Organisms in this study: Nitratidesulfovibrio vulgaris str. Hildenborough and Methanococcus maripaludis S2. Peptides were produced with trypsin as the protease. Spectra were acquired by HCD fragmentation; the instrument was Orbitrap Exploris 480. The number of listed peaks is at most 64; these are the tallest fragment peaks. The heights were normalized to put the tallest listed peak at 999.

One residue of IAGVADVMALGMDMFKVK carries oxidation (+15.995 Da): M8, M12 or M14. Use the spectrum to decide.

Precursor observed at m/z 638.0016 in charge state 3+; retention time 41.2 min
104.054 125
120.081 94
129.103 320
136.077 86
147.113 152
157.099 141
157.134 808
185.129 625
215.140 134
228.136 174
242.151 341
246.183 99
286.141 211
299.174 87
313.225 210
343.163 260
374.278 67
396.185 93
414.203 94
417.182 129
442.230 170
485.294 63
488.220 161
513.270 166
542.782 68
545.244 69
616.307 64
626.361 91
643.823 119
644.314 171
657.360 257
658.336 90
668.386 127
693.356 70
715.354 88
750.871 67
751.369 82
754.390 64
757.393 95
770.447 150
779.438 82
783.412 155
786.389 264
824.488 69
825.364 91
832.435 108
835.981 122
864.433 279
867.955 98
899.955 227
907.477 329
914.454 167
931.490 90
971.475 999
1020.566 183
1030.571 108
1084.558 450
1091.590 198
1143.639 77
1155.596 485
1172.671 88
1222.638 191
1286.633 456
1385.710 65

It is on M14, making the peptide IAGVADVMALGMDM(ox)FKVK. The signal assigned to y5 at 668.386 and y6 at 783.412 is compatible with M14 and not with M12. The observation of y8 at 971.475, y9 at 1084.558 and y10 at 1155.596 is consistent with M14 and inconsistent with M8.

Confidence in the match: very strong, 99%
What each peak is: immonium M 104.05 | immonium F 120.08 | y1-H2O 129.10 | y1 147.11 | int. GV 157.10 | a2 157.13 | b2 185.13 | int. AGV 228.14 | b3 242.15 | y2 246.18 | int. VAD 286.14 | int. AGVA 299.17 | int. GVAD 343.16 | y3 374.28 | int. ADVM 417.18 | y9++ 542.78 | y11++ 643.82 | y5 668.39 | y12++ 693.36 | y13++ 750.87 | y13++ isotope 751.37 | y14-CH4SO++ 754.39 | b8 757.39 | y6 783.41 | y14++ 786.39 | y16-CH4SO++ 832.44 | y16++ 864.43 | y17-CH4SO++ 867.96 | y17++ 899.96 | y8-CH4SO 907.48 | y7 914.45 | y8 971.48 | y9-CH4SO 1020.57 | y9 1084.56 | y10-CH4SO 1091.59 | y10 1155.60 | y11-CH4SO 1222.64 | y11 1286.63 | y12 1385.71